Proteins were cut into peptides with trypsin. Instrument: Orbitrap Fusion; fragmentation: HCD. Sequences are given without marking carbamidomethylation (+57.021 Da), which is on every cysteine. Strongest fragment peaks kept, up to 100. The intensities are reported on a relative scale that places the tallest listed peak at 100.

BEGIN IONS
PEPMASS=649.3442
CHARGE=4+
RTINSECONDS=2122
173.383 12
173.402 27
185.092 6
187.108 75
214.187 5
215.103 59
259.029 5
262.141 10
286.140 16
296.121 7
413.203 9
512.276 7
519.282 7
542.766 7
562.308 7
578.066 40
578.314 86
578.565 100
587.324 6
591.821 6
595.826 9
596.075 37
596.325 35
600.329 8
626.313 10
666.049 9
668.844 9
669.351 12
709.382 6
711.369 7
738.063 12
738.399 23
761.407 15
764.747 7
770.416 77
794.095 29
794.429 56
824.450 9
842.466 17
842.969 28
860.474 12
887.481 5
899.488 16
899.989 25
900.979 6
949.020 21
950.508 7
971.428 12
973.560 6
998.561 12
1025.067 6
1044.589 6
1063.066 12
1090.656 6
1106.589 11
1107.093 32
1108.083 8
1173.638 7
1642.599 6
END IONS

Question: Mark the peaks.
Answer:
y2 +DK: 262.141
y4 +KE: 519.282
y6 +LQ(+0.98): 761.407
y7 +V: 860.474
y8 +L: 973.560
y9 +A: 1044.589
y10 +E: 1173.638
y10^2: 587.324
y15^2: 842.466
y16^2 +N: 899.488
y17^2 +V: 949.020
y18^2 +V: 998.561
y19^2 +E: 1063.066
y20^2 +S: 1106.589
y20^3: 738.063
y21^3 +P: 770.416
y21^4: 578.066
y22^3 +A: 794.095
y22^4: 595.826
b2 +DV: 215.103
b3 +A: 286.140
b14^2: 711.369
y10-H2O^2: 578.314
a2: 187.108
int(PS): 185.092
int(PSEV): 413.203
int(PSEVV): 512.276
int(PSEVVN): 626.313
y20^3+i: 738.399
y22^3+i: 794.429
y15^2+i: 842.969
y16^2+i: 899.989

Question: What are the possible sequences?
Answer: DVAPSEVVNPGDKIEALVLQ(+0.98)KEDK, probable